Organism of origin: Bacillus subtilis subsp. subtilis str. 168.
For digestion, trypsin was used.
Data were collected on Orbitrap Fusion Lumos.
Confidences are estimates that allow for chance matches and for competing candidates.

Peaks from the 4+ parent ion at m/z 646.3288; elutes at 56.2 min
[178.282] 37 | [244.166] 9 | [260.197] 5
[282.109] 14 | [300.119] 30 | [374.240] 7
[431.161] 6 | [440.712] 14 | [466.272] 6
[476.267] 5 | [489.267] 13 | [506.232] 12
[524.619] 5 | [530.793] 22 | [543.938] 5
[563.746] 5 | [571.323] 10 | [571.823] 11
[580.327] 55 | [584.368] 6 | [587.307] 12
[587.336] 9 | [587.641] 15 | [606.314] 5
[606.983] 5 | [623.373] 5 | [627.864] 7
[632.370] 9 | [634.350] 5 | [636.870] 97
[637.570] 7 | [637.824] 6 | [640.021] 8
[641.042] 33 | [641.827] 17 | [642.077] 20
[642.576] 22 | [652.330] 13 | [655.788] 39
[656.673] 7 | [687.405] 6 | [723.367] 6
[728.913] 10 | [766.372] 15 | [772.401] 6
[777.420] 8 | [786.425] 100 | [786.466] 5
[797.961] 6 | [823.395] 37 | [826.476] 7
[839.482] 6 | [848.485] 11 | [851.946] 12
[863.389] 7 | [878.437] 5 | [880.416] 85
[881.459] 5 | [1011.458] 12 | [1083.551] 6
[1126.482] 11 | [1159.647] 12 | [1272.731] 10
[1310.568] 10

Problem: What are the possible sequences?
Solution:
  RKSPFTTIEVLPSDMGGNYDNLK, firm

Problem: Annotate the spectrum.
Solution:
- y2, 260.197
- y3, 374.240
- y4, 489.267
- y5, 652.330
- y6, 766.372
- y7, 823.395
- y8, 880.416
- y8^2, 440.712
- y9, 1011.458
- y9^2, 506.232
- y10, 1126.482
- y10^2, 563.746
- y12, 1310.568
- y12^2, 655.788
- b8^2, 466.272
- b9^2, 530.793
- b10, 1159.647
- b10^2, 580.327
- b11, 1272.731
- b11^2, 636.870
- b13^2, 728.913
- b14^2, 786.425
- b14^3, 524.619
- b15^2, 851.946
- b16^3, 587.307
- b17^3, 606.314
- y8-17, 863.389
- b10-18^2, 571.323
- b11-18^2, 627.864
- b14-18^2, 777.420
- prec-18^4, 641.827
- prec-17^4, 642.077
- int(PSD-18), 282.109
- int(PSD), 300.119
- int(PSDM), 431.161
- b10-18^2+i, 571.823
- b16^3+i, 587.641

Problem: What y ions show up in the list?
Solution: y2, y3, y4, y5, y6, y7, y8, y9, y10 and y12.

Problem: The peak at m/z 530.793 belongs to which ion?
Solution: m/z: 530.793 | Ion: b9^2 | Description: the first 9 residues (RKSPFTTIE), charge 2+